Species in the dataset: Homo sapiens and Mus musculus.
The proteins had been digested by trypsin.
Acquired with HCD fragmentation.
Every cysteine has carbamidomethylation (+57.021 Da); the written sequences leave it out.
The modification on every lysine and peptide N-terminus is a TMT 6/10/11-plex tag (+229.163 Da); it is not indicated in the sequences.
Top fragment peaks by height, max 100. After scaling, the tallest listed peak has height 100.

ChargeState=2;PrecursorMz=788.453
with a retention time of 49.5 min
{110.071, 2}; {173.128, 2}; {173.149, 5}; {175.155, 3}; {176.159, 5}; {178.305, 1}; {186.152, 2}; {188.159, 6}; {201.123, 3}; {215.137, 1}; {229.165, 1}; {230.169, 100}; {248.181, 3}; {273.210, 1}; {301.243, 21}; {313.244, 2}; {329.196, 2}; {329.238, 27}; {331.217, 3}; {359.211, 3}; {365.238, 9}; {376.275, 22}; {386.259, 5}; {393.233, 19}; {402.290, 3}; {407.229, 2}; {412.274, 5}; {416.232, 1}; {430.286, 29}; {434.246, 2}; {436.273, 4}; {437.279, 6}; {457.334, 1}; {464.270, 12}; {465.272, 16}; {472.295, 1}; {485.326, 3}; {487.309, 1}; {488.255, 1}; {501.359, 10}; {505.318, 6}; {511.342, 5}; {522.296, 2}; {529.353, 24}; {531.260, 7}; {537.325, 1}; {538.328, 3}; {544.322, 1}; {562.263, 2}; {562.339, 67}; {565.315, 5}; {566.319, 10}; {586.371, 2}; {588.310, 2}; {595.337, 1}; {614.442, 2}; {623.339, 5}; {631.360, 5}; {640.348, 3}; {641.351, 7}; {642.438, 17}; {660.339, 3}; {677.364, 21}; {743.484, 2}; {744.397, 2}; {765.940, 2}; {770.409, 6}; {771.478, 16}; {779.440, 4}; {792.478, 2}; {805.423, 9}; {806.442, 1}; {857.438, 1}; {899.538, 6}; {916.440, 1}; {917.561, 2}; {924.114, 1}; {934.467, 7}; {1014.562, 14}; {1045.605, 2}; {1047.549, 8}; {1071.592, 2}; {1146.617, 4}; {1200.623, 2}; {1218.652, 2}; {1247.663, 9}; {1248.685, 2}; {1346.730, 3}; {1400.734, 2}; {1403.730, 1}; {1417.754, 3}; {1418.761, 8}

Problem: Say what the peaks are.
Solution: 173.128 is TV-CO internal, 201.123 is TV internal, 230.169 is whole tag, 301.243 is a_1, 329.238 is b_1, 376.275 is y_1, 402.290 is a_2, 412.274 is b_2-H2O, 430.286 is b_2, 487.309 is y_2-H2O, 501.359 is a_3, 505.318 is y_2, 511.342 is b_3-H2O, 529.353 is b_3, 544.322 is y_3-H2O, 562.339 is y_3, 614.442 is a_4, 642.438 is b_4, 660.339 is y_4-NH3, 677.364 is y_4, 743.484 is a_5, 771.478 is b_5, 779.440 is parent-H2O++, 805.423 is y_5, 899.538 is b_6, 934.467 is y_6, 1014.562 is b_7, 1047.549 is y_7, 1071.592 is b_8, 1146.617 is y_8, 1200.623 is b_9, 1247.663 is y_9

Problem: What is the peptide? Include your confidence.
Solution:
  VTVLEQN(deam)GEK (0.99)

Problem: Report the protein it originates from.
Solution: Charged multivesicular body protein 7 (CHMP7, Q8WUX9, Homo sapiens), residues 210 to 219; number of other genes with the same peptide: 1.

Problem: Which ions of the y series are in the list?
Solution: y1, y2, y3, y4, y5, y6, y7, y8 and y9.

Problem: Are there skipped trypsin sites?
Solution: Missed cleavages: none.